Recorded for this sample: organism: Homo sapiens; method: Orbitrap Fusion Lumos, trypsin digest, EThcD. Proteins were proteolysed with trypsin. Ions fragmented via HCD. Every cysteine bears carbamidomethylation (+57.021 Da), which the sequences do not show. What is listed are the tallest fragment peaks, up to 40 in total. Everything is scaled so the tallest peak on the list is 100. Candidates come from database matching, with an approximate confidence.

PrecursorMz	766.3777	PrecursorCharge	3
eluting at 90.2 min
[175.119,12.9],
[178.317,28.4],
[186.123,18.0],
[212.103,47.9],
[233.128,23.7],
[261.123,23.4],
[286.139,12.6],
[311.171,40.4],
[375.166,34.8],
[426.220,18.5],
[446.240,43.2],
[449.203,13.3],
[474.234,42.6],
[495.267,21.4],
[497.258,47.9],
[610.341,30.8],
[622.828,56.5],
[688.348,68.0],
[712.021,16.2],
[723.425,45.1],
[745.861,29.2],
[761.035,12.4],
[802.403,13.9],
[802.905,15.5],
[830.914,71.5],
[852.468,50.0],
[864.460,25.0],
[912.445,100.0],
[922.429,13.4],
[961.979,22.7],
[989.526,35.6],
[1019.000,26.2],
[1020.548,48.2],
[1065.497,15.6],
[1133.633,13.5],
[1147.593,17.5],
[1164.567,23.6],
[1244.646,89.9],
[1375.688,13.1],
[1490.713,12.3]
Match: YPNVYGIDMPSAHELIAHNR, probability 0.99
Precursor error: +2.3 ppm | Bond coverage: 17 of 19 | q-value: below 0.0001 | Precursor neutral mass: 2296.111 Da | Order not shown by the fragments: S11-A12, H18-N19
Ion assignments: 175.119 [y_1], 426.220 [y_3], 497.258 [y_4], 610.341 [y_5], 723.425 [y_6], 852.468 [y_7], 989.526 [y_8], 495.267 [y_8^2], 1147.593 [y_10], 1244.646 [y_11], 622.828 [y_11^2], 1375.688 [y_12], 688.348 [y_12^2], 1490.713 [y_13], 745.861 [y_13^2], 802.403 [y_14^2], 830.914 [y_15^2], 912.445 [y_16^2], 961.979 [y_17^2], 1019.000 [y_18^2], 712.021 [y_19^3], 261.123 [b_2], 375.166 [b_3], 474.234 [b_4], 922.429 [b_8], 233.128 [a_2], 446.240 [a_4], 212.103 [int. PN], 286.139 [int. GID], 311.171 [int. PNV], 449.203 [int. YGID], 802.905 [y_14^2 iso1]